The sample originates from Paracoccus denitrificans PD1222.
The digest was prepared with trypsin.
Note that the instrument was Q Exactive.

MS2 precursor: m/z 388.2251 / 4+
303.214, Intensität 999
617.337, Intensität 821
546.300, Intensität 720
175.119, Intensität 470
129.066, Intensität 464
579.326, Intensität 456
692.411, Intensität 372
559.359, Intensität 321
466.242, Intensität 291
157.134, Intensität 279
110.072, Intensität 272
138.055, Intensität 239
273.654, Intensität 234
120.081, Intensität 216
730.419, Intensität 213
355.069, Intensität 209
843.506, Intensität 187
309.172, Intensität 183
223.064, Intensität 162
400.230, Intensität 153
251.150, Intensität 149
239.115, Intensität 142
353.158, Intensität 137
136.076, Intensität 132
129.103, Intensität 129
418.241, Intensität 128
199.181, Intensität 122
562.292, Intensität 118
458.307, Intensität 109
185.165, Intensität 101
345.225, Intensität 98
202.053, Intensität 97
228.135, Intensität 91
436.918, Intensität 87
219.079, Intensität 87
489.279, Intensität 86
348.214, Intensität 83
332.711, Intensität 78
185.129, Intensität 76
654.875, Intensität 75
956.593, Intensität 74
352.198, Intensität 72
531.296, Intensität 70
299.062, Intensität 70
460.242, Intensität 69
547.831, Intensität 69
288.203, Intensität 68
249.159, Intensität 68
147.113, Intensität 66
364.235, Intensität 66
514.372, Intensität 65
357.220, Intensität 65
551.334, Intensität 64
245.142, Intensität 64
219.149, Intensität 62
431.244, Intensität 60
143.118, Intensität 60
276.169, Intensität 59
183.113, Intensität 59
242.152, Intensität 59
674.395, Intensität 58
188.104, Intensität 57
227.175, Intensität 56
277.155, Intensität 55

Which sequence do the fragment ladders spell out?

Precursor (4+) at m/z 388.2251: neutral mass 1548.871 Da.

y ions read from the C-terminal end; the starting point is water plus a proton (19.018):
y1 175.119: +156.101 = R
y2 303.214: +128.095 = K
y3 418.241: +115.027 = D
y4 489.279: +71.038 = A
y5 546.300: +57.021 = G
y6 617.337: +71.037 = A
y7 730.419: +113.082 = L/I
y8 843.506: +113.087 = L/I
y9 956.593: +113.087 = L/I
Taking the last y ion from MH+ leaves 593.29 = an unread stretch

b-ion ladder, read starting at the N-terminus, from a single proton (1.007):
b 129.066: +128.059 = tentatively Q, or A + G, order unknown
b 242.152: +113.086 = L/I

Between the cleavages of b 242.152 and y 956.593, by the precursor mass: 352.14 = an unread stretch

Reading, N- to C-terminus: <128.059>L<352.14>LLLAGADKR (unresolved stretches are given as masses). Read L as L or I.

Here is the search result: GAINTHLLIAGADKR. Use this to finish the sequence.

128.059: GA, 128.059 by calculation
352.14: NTH, 352.150 by calculation
Total: 1548.874 Da calculated, 1548.871 Da from the precursor.

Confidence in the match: very strong
Peak identities: {"imm H": 110.072, "b2": 129.066, "int AI-CO": 157.134, "y1": 175.119, "int AI": 185.129, "int LL-CO": 199.181, "int LL": 227.175, "int IN": 228.135, "int TH": 239.115, "b3": 242.152, "y4^2+": 245.142, "int HL": 251.150, "y5^2+": 273.654, "y2": 303.214, "y6^2+": 309.172, "int THL": 352.198, "int NTH": 353.158, "int HLL": 364.235, "y3-H2O": 400.230, "y3": 418.241, "y12^3+": 436.918, "int INTH": 466.242, "y4": 489.279, "y5": 546.300, "y6": 617.337, "y12^2+": 654.875, "y7": 730.419, "y8": 843.506, "y9": 956.593}